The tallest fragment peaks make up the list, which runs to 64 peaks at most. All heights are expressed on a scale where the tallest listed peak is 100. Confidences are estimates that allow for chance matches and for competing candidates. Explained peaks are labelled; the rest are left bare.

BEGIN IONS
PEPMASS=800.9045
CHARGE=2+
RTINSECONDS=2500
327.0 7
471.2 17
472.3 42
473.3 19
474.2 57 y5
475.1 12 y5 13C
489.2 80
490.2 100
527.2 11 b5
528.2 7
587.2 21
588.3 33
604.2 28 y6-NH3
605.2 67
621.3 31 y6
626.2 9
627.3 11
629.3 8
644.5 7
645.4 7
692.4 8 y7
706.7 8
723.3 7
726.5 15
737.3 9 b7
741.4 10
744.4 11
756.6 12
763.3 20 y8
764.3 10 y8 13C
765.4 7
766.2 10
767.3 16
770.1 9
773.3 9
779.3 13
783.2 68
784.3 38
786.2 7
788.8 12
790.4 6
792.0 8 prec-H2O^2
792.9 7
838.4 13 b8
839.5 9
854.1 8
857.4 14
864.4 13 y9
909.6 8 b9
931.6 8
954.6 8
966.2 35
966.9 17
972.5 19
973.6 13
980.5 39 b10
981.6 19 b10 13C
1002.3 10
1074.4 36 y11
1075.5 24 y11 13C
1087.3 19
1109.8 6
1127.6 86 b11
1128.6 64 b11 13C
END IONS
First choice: VLGAWPITAAFPGGDE [0.90]
Modified residues: none | Elemental formula: C75H109N17O22 | Share of listed intensity explained: 36% | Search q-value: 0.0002 | Measured neutral mass: 1599.794 Da | Order not fixed by the main ion series: V1-W5, P6-I7, P12-E16

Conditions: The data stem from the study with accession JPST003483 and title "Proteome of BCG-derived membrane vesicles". The sample under study is from Mycobacterium tuberculosis variant bovis BCG. Recorded for this sample: strain: BCG; material: membrane vesicles; extract: SDS-PAGE in-gel tryptic digest. The proteins had been digested by trypsin. Instrument for these spectra: LTQ Orbitrap Velos Pro. Expect fragment mass errors of up to 0.5 m/z.